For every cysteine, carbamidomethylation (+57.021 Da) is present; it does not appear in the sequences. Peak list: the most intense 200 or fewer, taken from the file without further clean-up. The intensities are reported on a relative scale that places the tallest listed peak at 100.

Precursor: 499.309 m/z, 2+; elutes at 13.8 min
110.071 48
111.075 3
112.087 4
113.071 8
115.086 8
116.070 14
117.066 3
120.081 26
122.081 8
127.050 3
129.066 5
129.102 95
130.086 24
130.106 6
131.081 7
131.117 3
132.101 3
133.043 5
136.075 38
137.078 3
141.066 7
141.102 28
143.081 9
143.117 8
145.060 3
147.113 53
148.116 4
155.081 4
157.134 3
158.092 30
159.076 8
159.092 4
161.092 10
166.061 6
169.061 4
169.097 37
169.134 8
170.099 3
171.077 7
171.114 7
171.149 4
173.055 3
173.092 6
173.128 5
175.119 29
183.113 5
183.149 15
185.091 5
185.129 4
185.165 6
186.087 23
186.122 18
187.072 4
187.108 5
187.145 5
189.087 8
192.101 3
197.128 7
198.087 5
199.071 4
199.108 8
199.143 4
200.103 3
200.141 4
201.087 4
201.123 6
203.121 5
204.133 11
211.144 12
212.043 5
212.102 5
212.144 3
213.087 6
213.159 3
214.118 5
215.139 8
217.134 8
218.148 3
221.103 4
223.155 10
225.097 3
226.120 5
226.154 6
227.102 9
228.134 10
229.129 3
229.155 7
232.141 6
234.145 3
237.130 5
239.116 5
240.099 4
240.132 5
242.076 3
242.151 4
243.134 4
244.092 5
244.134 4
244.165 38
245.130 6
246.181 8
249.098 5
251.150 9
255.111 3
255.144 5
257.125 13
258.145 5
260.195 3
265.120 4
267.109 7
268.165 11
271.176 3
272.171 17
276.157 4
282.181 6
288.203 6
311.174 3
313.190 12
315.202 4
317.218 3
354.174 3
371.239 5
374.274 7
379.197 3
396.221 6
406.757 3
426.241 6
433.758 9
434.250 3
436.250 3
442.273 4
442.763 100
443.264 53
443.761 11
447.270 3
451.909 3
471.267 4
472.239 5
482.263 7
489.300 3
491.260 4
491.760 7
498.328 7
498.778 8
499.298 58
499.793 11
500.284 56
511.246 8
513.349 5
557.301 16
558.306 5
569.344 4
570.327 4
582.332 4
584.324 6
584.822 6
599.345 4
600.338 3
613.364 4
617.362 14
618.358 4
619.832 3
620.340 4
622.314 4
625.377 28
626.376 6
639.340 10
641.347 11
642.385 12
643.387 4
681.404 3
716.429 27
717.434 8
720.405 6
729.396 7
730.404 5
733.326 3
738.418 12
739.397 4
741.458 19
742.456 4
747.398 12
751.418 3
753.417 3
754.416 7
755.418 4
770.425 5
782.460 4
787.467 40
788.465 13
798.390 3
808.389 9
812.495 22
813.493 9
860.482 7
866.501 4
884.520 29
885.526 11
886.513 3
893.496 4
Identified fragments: y1 = 147.113 | y2 = 246.181 | y3 = 374.274 | y4 = 489.300 | y5 = 617.362 | y6 = 716.429 | y7 = 787.467 | y8 = 884.520 | y8 2+ = 442.763 | b2 = 211.144 | b3 = 282.181 | y1-H2O = 129.102 | y1-NH3 = 130.086 | y2-NH3 = 229.155 | y5-H2O = 599.345 | y5-NH3 = 600.338 | y8-H2O = 866.501 | y8-H2O 2+ = 433.758 | y8-NH3 2+ = 434.250 | a2 = 183.149 | PAV internal = 268.165 | PAVQ internal = 396.221 | y1-H2O isotope = 130.106 | y1 isotope = 148.116 | y8 2+ isotope = 443.264 | y6 isotope = 717.434 | y7 isotope = 788.465 | y8 isotope = 885.526
Candidate: IPAVQDKVK
Certainty: fairly high
Mods: none | Intensity explained: 29% | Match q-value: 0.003

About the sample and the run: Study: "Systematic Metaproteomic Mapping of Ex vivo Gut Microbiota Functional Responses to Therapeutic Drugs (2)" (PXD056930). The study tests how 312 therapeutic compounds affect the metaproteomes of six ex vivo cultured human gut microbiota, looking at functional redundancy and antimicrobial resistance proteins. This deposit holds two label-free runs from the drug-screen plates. The sample: organism: human gut metagenome; material: feces (ex vivo cultured gut microbiota). Protein digestion was performed with trypsin. Peptides were fragmented with HCD and the spectra were recorded on Orbitrap Exploris 480.